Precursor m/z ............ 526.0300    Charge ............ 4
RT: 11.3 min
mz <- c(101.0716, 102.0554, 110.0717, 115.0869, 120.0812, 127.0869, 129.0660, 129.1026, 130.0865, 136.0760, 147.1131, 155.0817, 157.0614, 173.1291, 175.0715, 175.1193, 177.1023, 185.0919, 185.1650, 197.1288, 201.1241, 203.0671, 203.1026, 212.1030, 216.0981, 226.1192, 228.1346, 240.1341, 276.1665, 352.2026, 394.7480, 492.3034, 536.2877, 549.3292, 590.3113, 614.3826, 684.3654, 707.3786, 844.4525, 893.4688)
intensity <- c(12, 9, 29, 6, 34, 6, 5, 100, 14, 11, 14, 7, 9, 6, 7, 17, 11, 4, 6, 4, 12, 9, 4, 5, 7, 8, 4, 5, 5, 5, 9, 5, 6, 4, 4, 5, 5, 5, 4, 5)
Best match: SDIVQLRGPKNEVEKC[+57.0215]TK
Certainty: 60%
Other contenders: something else, 40%
Observed mass: 2100.091 Da
Assigned peaks:
y1: 147.11
y4: 536.29
y15++: 893.47
b2: 203.07
y1-H2O: 129.10
y1-NH3: 130.09
a2: 175.07
imm Q: 101.07
imm E: 102.06

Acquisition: In terms of species, the sample is from Homo sapiens. The sample: material: primary fibroblasts; treatment: untreated control; extract: nuclear protein fraction; method: LC-MS/MS Q Exactive, data-dependent, label-free. The protein sample was treated with trypsin for digestion. How were the ions fragmented? By HCD.